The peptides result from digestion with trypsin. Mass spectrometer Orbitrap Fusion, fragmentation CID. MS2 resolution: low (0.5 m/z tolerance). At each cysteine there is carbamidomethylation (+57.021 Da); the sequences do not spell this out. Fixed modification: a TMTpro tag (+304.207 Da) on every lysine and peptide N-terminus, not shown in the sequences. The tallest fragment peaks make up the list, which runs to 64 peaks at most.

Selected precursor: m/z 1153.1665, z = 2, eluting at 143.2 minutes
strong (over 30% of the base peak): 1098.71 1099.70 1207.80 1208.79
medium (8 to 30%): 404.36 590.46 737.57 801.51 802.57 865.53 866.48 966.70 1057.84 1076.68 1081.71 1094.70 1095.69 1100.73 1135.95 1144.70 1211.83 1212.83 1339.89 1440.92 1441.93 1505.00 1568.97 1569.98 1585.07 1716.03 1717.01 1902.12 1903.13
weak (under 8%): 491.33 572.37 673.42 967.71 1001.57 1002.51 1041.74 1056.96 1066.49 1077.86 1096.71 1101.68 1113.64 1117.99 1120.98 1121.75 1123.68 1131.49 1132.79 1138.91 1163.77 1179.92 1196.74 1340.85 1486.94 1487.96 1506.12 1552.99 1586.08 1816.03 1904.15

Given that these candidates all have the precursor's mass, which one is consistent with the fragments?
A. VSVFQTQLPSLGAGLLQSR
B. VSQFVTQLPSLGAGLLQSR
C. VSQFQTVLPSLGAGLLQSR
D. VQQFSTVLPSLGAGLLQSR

Answer: A, VSVFQTQLPSLGAGLLQSR. In terms of matched b and y ions, the counts are 19 for A, 15 for B, 11 for C and 10 for D.

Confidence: firm, 99%
Fragment assignments: {"y6": 673.42, "y8": 801.51, "y10": 1001.57, "y11": 1098.71, "y12": 1211.83, "y13": 1339.89, "y14": 1440.92, "y15": 1568.97, "y16": 1716.03, "y18": 1902.12, "b1": 404.36, "b2": 491.33, "b3": 590.46, "b4": 737.57, "b5": 865.53, "b6": 966.70, "b7": 1094.70, "b8": 1207.80, "b11": 1505.00, "y11-NH3": 1081.71, "b3-H2O": 572.37, "b7-H2O": 1076.68, "b11-H2O": 1486.94, "b11-NH3": 1487.96, "a8": 1179.92, "y8 M+1": 802.57, "b5 M+1": 866.48, "b6 M+1": 967.71, "b7-H2O M+1": 1077.86, "y11 M+1": 1099.70, "b8 M+1": 1208.79, "y12 M+1": 1212.83, "y13 M+1": 1340.85, "y14 M+1": 1441.93, "b11 M+1": 1506.12, "y15 M+1": 1569.98, "y16 M+1": 1717.01}